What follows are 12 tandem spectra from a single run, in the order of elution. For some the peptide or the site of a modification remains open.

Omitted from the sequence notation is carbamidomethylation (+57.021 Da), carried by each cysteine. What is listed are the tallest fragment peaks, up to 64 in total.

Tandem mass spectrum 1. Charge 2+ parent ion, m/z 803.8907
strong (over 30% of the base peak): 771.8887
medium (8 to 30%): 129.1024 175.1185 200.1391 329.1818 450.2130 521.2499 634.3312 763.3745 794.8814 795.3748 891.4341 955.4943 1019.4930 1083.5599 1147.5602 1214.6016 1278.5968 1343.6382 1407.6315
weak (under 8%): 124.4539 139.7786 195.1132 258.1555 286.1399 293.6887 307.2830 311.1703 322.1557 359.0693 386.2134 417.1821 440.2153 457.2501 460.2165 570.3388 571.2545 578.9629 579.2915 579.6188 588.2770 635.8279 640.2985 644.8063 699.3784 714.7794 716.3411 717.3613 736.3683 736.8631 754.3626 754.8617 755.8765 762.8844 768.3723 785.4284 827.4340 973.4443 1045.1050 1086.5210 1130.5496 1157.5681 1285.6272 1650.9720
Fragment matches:
- 175.12: y1
- 322.16: y2
- 450.21: y3
- 521.25: y4
- 634.33: y5
- 763.37: y6
- 891.43: y7
- 1019.49: y8
- 1147.56: y9
- 1278.60: y10
- 1407.63: y11
- 768.37: y12^2
- 200.14: b2
- 329.18: b3
- 460.22: b4
- 588.28: b5
- 716.34: b6
- 973.44: b8
- 1086.52: b9
- 1157.57: b10
- 579.29: b10^2
- 1285.63: b11
- 258.16: y2-64
- 386.21: y3-64
- 457.25: y4-64
- 570.34: y5-64
- 699.38: y6-64
- 827.43: y7-64
- 955.49: y8-64
- 1083.56: y9-64
- 1214.60: y10-64
- 1343.64: y11-64
- 736.37: y12-64^2
- 311.17: b3-18
- 571.25: b5-17
- 771.89: prec-64^2
- 794.88: prec-18^2
- 795.37: prec-17^2
- 736.86: y12-64^2 isotope
Peptide call: AKEMQQQELAQM[+15.9949]R
Estimated confidence: 0.99
Alternative assignments: none in contention
Calculated mass: 1605.7603 Da | Precursor neutral mass: 1605.767 Da

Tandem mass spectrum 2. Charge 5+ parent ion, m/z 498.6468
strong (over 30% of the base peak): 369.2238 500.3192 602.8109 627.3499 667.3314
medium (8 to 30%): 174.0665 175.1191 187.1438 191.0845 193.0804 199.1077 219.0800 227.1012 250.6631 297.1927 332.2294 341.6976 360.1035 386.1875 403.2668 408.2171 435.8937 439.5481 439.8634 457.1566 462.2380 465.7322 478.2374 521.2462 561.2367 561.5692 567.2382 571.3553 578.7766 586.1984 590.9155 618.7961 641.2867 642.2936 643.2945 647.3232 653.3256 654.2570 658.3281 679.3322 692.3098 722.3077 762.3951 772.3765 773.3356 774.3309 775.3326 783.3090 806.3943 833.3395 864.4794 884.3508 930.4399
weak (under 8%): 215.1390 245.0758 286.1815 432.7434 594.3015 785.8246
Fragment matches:
- 332.23: y3
- 403.27: y4
- 500.32: y5
- 250.66: y5^2
- 571.36: y6
- 286.18: y6^2
- 408.22: y8^2
- 465.73: y9^2
- 578.78: y11^2
- 386.19: y11^3
- 643.29: y12^2
- 864.48: b7
- 432.74: b7^2
- 602.81: b11^2
- 667.33: b12^2
- 341.70: y7-18^2
- 521.25: y10-18^2
- 594.30: b11-17^2
- 658.33: b12-18^2
- 199.11: int. PE-28
- 227.10: int. PE
- 245.08: int. ED
- 297.19: int. PAK
- 360.10: int. EDD
- 457.16: int. PEDD
- 567.24: int. PEGGEP
- 586.20: int. PEDDE
Peptide call: KMKLPEHPEGGEPEDDEAPAKGK
Estimated confidence: 0.90
Alternative assignments: none in contention
Calculated mass: 2488.1904 Da | Precursor neutral mass: 2488.198 Da

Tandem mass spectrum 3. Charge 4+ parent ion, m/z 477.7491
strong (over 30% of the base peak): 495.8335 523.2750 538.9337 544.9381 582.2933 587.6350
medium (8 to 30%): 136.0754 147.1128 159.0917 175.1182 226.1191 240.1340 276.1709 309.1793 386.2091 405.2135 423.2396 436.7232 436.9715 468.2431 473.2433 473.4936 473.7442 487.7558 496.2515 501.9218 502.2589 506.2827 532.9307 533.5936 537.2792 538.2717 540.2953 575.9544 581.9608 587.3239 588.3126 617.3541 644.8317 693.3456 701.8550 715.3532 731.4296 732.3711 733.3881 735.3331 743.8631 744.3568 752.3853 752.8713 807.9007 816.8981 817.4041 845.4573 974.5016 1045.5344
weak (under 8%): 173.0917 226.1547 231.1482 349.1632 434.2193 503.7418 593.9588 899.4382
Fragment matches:
- 147.11: y1
- 617.35: y4
- 309.18: y4^2
- 732.37: y5
- 845.46: y6
- 423.24: y6^2
- 974.50: y7
- 487.76: y7^2
- 1045.53: y8
- 523.28: y8^2
- 587.32: y9^2
- 644.83: y10^2
- 701.86: y11^2
- 468.24: y11^3
- 752.39: y12^2
- 501.92: y12^3
- 816.90: y13^2
- 544.94: y13^3
- 587.64: y14^3
- 276.17: b2
- 405.21: b3
- 735.33: b6
- 715.35: y5-17
- 693.35: y11-17^2
- 743.86: y12-17^2
- 807.90: y13-18^2
- 473.24: prec-18^4
- 473.49: prec-17^4
- 159.09: imm W
- 473.74: prec-17^4 isotope
- 502.26: y12^3 isotope
- 817.40: y13^2 isotope
Peptide call: FKETNDKAELDRQWK
Estimated confidence: 0.99
Alternative assignments: none in contention
Calculated mass: 1906.9537 Da | Precursor neutral mass: 1906.967 Da

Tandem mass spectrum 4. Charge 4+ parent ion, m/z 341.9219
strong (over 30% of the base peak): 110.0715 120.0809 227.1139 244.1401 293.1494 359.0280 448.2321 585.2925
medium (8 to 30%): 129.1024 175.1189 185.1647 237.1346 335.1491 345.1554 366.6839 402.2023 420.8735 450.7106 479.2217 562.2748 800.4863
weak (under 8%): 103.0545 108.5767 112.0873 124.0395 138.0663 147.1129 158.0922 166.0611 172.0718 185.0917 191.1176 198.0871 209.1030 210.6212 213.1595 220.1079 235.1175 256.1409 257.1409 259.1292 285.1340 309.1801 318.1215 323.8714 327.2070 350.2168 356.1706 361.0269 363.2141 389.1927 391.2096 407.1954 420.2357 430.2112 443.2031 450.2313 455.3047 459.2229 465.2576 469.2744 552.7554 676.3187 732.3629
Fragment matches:
- 175.12: y1
- 335.15: y2
- 585.29: y4
- 293.15: y4^2
- 732.36: y5
- 366.68: y5^2
- 402.20: y6^2
- 244.14: b2
- 391.21: b3
- 448.23: b4
- 562.27: b5
- 459.22: b8^2
- 158.09: y1-17
- 318.12: y2-17
- 479.22: y8-17^2
- 552.76: y9-17^2
- 227.11: b2-17
- 450.71: b8-17^2
- 363.21: a3
- 420.24: a4
- 172.07: int. GN
- 257.14: int. FH-28
- 285.13: int. FH
- 356.17: int. AFH
- 110.07: imm H
- 112.09: imm R-17
- 120.08: imm F
Peptide call: SRFGNAFHLCR
Estimated confidence: 0.99
Alternative assignments: none in contention
Calculated mass: 1363.6568 Da | Precursor neutral mass: 1363.658 Da

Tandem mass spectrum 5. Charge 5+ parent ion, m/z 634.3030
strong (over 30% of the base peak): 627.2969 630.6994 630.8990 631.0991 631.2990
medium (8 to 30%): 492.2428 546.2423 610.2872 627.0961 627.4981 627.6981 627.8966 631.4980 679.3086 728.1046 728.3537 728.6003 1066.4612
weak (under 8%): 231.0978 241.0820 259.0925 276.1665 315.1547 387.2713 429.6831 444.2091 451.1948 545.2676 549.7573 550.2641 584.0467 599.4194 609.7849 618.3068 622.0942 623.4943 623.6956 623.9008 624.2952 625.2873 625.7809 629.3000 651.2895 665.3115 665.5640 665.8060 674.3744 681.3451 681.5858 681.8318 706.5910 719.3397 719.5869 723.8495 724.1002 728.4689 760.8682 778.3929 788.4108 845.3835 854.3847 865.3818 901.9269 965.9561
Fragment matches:
- 276.17: y2
- 492.24: y4
- 629.30: y5
- 315.15: y5^2
- 546.24: y9^2
- 610.29: y10^2
- 259.09: b2
- 854.38: b15^2
- 444.21: y7-18^2
- 665.31: y11-18^2
- 665.81: y11-17^2
- 241.08: b2-18
- 845.38: b15-18^2
- 901.93: b16-18^2
- 965.96: b17-18^2
- 231.10: a2
- 630.70: prec-18^5
- 630.90: prec-17^5
- 631.10: prec-17^5 isotope
- 631.30: prec-17^5 2nd isotope
- 631.50: prec-17^5 3rd isotope
Peptide call: EESTHDHTIERPAFGIQKGEFEHSETR
Estimated confidence: 0.90
Alternative assignments: none in contention
Calculated mass: 3166.4704 Da | Precursor neutral mass: 3166.479 Da

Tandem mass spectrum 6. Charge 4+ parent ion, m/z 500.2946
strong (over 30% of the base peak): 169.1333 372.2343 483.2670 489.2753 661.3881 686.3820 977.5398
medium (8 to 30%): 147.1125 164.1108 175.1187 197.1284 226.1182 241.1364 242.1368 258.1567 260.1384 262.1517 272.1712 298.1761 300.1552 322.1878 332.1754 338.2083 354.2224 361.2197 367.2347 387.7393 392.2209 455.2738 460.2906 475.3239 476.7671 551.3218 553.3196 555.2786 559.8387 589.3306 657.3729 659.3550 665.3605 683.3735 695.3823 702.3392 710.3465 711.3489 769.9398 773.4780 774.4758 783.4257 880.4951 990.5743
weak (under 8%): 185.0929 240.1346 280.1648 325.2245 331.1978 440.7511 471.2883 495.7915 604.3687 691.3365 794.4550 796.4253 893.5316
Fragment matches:
- 175.12: y1
- 262.15: y2
- 361.22: y3
- 460.29: y4
- 589.33: y5
- 686.38: y6
- 783.43: y7
- 392.22: y7^2
- 880.50: y8
- 440.75: y8^2
- 977.54: y9
- 489.28: y9^2
- 553.32: y10^2
- 258.16: b2
- 483.27: b4
- 242.14: b4^2
- 893.53: b8
- 559.84: b10^2
- 769.94: b14^2
- 661.39: b6-18
- 331.20: b6-18^2
- 551.32: b10-17^2
- 455.27: a4
- 495.79: prec-18^4
- 169.13: int. PV-28
- 197.13: int. PV
- 226.12: int. PQ
- 280.16: int. PVT-18
- 298.18: int. PVT
Peptide call: RTPQPVTIKPPPPEVVSR
Estimated confidence: 0.99
Alternative assignments: none in contention
Calculated mass: 1997.1422 Da | Precursor neutral mass: 1997.149 Da

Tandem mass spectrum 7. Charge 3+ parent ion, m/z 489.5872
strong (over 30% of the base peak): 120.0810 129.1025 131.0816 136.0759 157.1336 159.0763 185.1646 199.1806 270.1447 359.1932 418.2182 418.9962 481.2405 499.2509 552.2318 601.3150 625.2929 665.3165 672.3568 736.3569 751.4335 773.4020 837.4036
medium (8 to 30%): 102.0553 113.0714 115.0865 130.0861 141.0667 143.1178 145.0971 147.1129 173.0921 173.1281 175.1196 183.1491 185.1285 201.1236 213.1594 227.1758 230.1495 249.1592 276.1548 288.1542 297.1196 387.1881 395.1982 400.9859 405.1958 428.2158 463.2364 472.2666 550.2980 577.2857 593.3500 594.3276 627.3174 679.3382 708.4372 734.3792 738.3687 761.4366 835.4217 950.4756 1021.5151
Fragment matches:
- 147.11: y1
- 276.15: y2
- 405.20: y3
- 552.23: y4
- 665.32: y5
- 736.36: y6
- 837.40: y7
- 950.48: y8
- 1021.52: y9
- 159.08: b2
- 129.10: y1-18
- 130.09: y1-17
- 387.19: y3-18
- 601.32: y5-64
- 672.36: y6-64
- 773.40: y7-64
- 141.07: b2-18
- 428.22: b5-18
- 499.25: b6-18
- 131.08: a2
- 270.14: int. SSI-18
- 288.15: int. SSI
- 359.19: int. SSIA
- 102.06: imm E
Peptide call: GTSSIAITALM[+15.9949]EEK
Estimated confidence: 0.99
Alternative assignments: none in contention
Calculated mass: 1465.7334 Da | Precursor neutral mass: 1465.740 Da

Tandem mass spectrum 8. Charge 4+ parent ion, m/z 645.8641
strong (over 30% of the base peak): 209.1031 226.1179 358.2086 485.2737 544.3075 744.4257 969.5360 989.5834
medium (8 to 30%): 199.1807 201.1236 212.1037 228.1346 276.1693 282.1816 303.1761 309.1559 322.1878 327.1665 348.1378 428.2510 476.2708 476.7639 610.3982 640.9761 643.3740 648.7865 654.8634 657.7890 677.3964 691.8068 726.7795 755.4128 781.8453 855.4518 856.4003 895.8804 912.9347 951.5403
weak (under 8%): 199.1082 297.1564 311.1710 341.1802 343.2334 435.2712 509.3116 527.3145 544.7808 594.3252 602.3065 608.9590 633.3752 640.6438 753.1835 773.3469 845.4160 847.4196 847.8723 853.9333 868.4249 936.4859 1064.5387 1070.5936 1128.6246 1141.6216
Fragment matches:
- 358.21: y3
- 544.31: y5
- 643.37: y6
- 744.43: y7
- 969.54: y9
- 485.27: y9^2
- 1070.59: y10
- 1141.62: y11
- 201.12: b2
- 428.25: b5
- 527.31: b6
- 1128.62: b12
- 341.18: y3-17
- 855.45: y8-17
- 476.27: y9-18^2
- 476.76: y9-17^2
- 282.18: b3-18
- 509.31: b6-18
- 654.86: b14-18^2
- 199.11: int. PT
- 212.10: int. PN
- 226.12: int. PQ
- 228.13: int. VGA
- 309.16: int. TPQ-18
- 311.17: int. VPN
- 327.17: int. TPQ
Peptide call: LSVGAVSSKPTTPTIATPQTVSVPNK
Estimated confidence: 0.90
Alternative assignments: none in contention
Calculated mass: 2579.4170 Da | Precursor neutral mass: 2579.427 Da

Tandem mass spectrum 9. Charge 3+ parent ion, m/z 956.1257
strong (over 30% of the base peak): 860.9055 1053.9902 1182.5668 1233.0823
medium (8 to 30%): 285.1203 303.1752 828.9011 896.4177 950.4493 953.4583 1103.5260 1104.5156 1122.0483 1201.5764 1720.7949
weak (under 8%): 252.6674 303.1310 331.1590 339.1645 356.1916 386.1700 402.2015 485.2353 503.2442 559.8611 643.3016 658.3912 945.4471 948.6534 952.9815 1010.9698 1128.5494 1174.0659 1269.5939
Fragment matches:
- 303.18: y2
- 658.39: y5
- 1720.79: y15
- 860.91: y15^2
- 896.42: y16^2
- 952.98: y17^2
- 1053.99: y19^2
- 1103.53: y20^2
- 1182.57: y22^2
- 1233.08: y23^2
- 331.16: b4
- 402.20: b5
- 503.24: b6
- 828.90: y15-64^2
- 1174.07: y22-17^2
- 485.24: b6-18
- 643.30: b8-18
- 1128.55: b13-18
- 950.45: prec-17^3
- 303.13: int. SGSA
Peptide call: VSGSATGTVSDLAPGQSGM[+15.9949]DDMKLLEQR
Estimated confidence: 0.45
Alternative assignments: VSGSATGTVSDLAPGQSGMDDM[+15.9949]KLLEQR, probability 0.40
The doubt is over which residue is modified.
Precursor neutral mass: 2865.355 Da

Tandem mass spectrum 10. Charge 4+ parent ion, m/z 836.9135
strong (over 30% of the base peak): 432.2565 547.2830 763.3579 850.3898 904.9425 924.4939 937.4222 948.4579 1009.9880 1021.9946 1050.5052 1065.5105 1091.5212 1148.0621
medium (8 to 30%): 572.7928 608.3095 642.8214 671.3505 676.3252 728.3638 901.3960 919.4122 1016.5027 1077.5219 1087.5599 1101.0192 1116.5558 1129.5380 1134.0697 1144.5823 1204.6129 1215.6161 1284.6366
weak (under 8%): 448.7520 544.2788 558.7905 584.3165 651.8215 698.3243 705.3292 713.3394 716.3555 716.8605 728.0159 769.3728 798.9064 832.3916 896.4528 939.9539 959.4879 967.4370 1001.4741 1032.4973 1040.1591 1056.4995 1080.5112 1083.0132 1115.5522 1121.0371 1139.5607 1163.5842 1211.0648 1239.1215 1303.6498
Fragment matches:
- 432.26: y4
- 547.28: y5
- 676.33: y6
- 763.36: y7
- 850.39: y8
- 937.42: y9
- 1050.51: y10
- 1163.58: y11
- 798.91: y14^2
- 904.94: y16^2
- 948.46: y17^2
- 1021.99: y18^2
- 1065.51: y19^2
- 1101.02: y20^2
- 1129.54: y21^2
- 1211.06: y22^2
- 1040.16: y29^3
- 584.32: b5
- 671.35: b6
- 924.49: b9
- 1087.56: b10
- 544.28: b10^2
- 1144.58: b11
- 572.79: b11^2
- 1215.62: b12
- 608.31: b12^2
- 651.82: b13^2
- 1009.99: b19^2
- 1091.52: b20^2
- 728.02: b20^3
- 1148.06: b21^2
- 1204.61: b22^2
- 919.41: y9-18
- 1032.50: y10-18
- 1056.50: y19-18^2
- 1284.64: b13-18
- 642.82: b13-18^2
- 716.36: b14-18^2
- 1001.47: b19-17^2
- 1083.01: b20-17^2
- 1239.12: b23-18^2
- 716.86: b14-18^2 isotope
Peptide call: ILYGHSGPVYGASFSPDRNYLLSSSEDGTVR
Estimated confidence: 0.99
Alternative assignments: none in contention
Calculated mass: 3343.6109 Da | Precursor neutral mass: 3343.625 Da

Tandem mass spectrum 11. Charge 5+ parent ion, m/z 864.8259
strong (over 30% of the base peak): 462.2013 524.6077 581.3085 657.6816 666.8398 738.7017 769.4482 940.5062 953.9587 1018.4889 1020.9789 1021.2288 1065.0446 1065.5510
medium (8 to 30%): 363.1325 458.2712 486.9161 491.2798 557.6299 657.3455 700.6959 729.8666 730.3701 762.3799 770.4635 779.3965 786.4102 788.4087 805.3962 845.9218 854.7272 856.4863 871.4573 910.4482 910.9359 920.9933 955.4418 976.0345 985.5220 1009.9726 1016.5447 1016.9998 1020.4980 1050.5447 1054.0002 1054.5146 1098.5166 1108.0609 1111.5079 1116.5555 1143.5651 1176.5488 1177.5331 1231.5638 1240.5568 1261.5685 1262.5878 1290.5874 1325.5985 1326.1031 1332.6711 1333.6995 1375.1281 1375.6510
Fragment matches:
- 491.28: y5
- 788.41: y14^2
- 845.92: y15^2
- 910.45: y16^2
- 953.96: y17^2
- 1018.49: y18^2
- 1054.00: y19^2
- 1111.51: y20^2
- 1240.56: y22^2
- 1325.60: y24^2
- 1375.13: y25^2
- 729.87: b14^2
- 486.92: b14^3
- 786.41: b15^2
- 524.61: b15^3
- 557.63: b16^3
- 871.46: b17^2
- 581.31: b17^3
- 920.99: b18^2
- 985.52: b19^2
- 657.35: b19^3
- 738.70: b21^3
- 762.38: b22^3
- 805.40: b23^3
- 779.40: y14-18^2
- 1009.97: y18-17^2
- 1231.56: y22-18^2
- 730.37: b14^2 isotope
- 1326.10: y24^2 isotope
Peptide call: LKCGSGPVHISGQHLVAVEEDAESEDEEEEDVKLLSISGK
Estimated confidence: 0.90
Alternative assignments: none in contention
Calculated mass: 4319.0751 Da | Precursor neutral mass: 4319.093 Da

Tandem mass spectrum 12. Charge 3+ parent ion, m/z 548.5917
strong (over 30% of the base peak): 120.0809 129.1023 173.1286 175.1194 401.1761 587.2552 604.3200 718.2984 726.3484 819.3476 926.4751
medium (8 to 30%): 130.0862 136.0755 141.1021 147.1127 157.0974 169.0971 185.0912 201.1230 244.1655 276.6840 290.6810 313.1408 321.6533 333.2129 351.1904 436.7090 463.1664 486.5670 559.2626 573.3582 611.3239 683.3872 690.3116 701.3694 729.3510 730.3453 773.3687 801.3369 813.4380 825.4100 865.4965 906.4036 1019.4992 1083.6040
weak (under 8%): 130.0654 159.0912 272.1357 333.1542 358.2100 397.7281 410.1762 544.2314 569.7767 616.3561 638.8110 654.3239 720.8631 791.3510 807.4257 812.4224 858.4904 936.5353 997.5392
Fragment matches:
- 147.11: y1
- 333.21: y3
- 611.32: y5
- 726.35: y6
- 825.41: y7
- 926.48: y8
- 272.14: b2
- 401.18: b3
- 587.26: b4
- 718.30: b5
- 819.35: b6
- 410.18: b6^2
- 129.10: y1-18
- 130.09: y1-17
- 801.34: b6-18
- 559.26: a4
- 791.35: a6
- 173.13: int. TV-28
- 201.12: int. TV
- 120.08: imm F
- 159.09: imm W
Peptide call: RDEWMTVDFMSVK
Estimated confidence: 0.99
Alternative assignments: none in contention
Calculated mass: 1642.7483 Da | Precursor neutral mass: 1642.753 Da

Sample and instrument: Organism(s): Homo sapiens. Experimental condition: strain: HEK293T; material: cells. Proteins were digested with trypsin. Fragmented using HCD.